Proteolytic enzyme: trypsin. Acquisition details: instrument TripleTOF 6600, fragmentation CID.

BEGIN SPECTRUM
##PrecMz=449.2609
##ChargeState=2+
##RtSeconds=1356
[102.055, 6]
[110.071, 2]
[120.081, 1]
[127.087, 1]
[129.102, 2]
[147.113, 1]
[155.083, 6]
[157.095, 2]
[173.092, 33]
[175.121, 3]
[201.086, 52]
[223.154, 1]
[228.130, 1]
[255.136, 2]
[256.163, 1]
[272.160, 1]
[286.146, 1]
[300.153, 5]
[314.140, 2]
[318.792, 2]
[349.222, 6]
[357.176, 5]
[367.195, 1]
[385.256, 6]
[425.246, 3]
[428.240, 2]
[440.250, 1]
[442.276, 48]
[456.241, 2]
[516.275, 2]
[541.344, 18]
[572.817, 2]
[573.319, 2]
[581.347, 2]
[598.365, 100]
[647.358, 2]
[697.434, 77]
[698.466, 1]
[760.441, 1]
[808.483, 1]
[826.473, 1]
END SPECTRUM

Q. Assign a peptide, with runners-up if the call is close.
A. AEVGVGPIR, 0.99

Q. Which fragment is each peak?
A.
mz,ion
102.055,imm E
129.102,internal VG-CO
157.095,internal VG
173.092,a(2)
175.121,y(1)
201.086,b(2)
256.163,internal VGV
272.160,a(3)
300.153,b(3)
349.222,y(7)++
357.176,b(4)
385.256,y(3)
425.246,y(4)-NH3
440.250,p-H2O++
442.276,y(4)
456.241,b(5)
541.344,y(5)
598.365,y(6)
697.434,y(7)
826.473,y(8)

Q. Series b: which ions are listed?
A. b2, b3, b4 and b5.

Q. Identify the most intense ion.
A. What appears at m/z 598.365 is y(6), namely the last 6 residues (GVGPIR), charge 1+.